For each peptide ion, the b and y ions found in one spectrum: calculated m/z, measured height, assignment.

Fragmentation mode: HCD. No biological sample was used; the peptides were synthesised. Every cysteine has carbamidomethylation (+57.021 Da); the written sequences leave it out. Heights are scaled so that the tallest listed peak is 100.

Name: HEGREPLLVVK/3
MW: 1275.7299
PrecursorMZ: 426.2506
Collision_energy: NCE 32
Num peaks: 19
147.113 34 y1
240.619 4 b4(2+)
246.181 14 y2
267.109 8 b2
305.141 6 b5(2+)
345.250 2 y3
353.667 6 b6(2+)
410.209 58 b7(2+)
458.334 2 y4
466.751 100 b8(2+)
505.821 4 y9(2+)
516.285 31 b9(2+)
565.819 1 b10(2+)
570.343 9 y10(2+)
609.274 2 b5
668.471 2 y6
819.411 16 b7
932.495 28 b8
1031.563 8 b9

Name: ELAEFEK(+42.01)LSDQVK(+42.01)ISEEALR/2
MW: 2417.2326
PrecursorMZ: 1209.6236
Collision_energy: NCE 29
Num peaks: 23
175.119 18 y1
243.134 9 b2
288.203 12 y2
314.171 12 b3
359.240 21 y3
443.214 14 b4
488.283 19 y4
590.282 12 b5
617.325 15 y5
704.357 100 y6
719.325 12 b6
817.441 43 y7
889.430 25 b7
987.547 66 y8
1002.514 14 b8
1086.615 27 y9
1214.674 20 y10
1329.701 35 y11
1416.733 91 y12
1431.700 3 b12
1529.817 43 y13
1699.922 6 y14
1828.965 5 y15

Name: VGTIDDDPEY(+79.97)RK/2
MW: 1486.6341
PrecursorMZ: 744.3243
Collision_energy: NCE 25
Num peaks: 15
147.113 9 y1
258.145 17 b3
371.229 5 b4
486.256 9 b5
546.244 6 y3
559.214 16 y8(2+)
601.283 15 b6
615.756 20 y9(2+)
666.279 33 y10(2+)
694.790 31 y11(2+)
716.310 35 b7
772.339 100 y5
887.366 27 y6
1002.393 34 y7
1117.420 41 y8

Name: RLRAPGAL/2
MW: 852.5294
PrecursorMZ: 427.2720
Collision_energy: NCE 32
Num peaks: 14
132.102 100 y1
203.139 46 y2
249.169 22 b4(2+)
260.160 6 y3
270.192 4 b2
326.206 28 b6(2+)
357.213 68 y4
361.725 28 b7(2+)
426.294 12 b3
428.250 18 y5
497.331 12 b4
584.352 22 y6
697.436 52 y7
722.442 8 b7

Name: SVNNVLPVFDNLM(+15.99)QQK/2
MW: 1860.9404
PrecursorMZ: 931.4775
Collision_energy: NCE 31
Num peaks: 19
147.113 2 y1
187.108 6 b2
275.171 1 y2
301.151 7 b3
403.230 3 y3
415.194 22 b4
514.262 45 b5
550.265 8 y4
618.308 6 y10(2+)
627.346 10 b6
663.349 3 y5
674.850 4 y11(2+)
777.392 9 y6
892.419 7 y7
1039.488 13 y8
1138.556 3 y9
1235.609 100 y10
1348.693 30 y11
1447.761 2 y12

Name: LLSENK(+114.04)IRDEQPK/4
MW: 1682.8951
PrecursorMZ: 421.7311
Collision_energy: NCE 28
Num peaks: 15
147.113 6 y1
227.175 18 b2
244.166 35 y2
386.701 24 y6(2+)
443.250 71 b4
480.920 11 b11(3+)
486.583 35 y11(3+)
501.267 16 y4
524.278 20 y12(3+)
557.293 4 b5
564.312 31 y8(2+)
621.333 100 y9(2+)
685.855 49 y10(2+)
720.876 17 b11(2+)
729.371 96 y11(2+)

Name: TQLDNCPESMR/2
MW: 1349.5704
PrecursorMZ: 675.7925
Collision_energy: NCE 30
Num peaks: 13
175.119 10 y1
230.114 77 b2
306.159 2 y2
343.198 11 b3
393.191 12 y3
458.225 2 b4
572.267 5 b5
619.287 61 y5
732.298 2 b6
779.317 25 y6
893.360 33 y7
1008.387 64 y8
1121.471 100 y9

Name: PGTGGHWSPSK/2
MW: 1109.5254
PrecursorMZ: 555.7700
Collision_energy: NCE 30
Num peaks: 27
147.113 33 y1
155.081 40 b2
234.145 21 y2
256.129 20 b3
313.151 4 b4
331.198 100 y3
347.159 1 b7(2+)
370.172 5 b5
371.188 11 y6(2+)
390.675 8 b8(2+)
399.698 2 y7(2+)
418.230 57 y4
428.209 9 y8(2+)
439.201 8 b9(2+)
478.733 40 y9(2+)
482.717 7 b10(2+)
507.231 83 b6
604.309 37 y5
693.310 29 b7
741.368 18 y6
780.342 58 b8
798.389 14 y7
855.411 39 y8
877.395 6 b9
956.458 39 y9
964.427 19 b10
1013.480 75 y10

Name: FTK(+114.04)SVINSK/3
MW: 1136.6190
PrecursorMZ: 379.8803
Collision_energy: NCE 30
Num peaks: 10
147.113 27 y1
231.140 5 y4(2+)
234.145 63 y2
249.123 21 b2
348.188 85 y3
445.259 10 y7(2+)
461.272 100 y4
495.783 7 y8(2+)
560.340 19 y5
647.372 59 y6

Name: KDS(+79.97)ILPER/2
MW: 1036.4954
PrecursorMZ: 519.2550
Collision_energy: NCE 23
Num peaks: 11
175.119 21 y1
244.129 37 b2
304.162 3 y2
401.214 100 y3
411.128 13 b3
514.298 47 y4
627.382 36 y5
637.296 36 b5
794.381 28 y6
863.391 14 b7
909.408 28 y7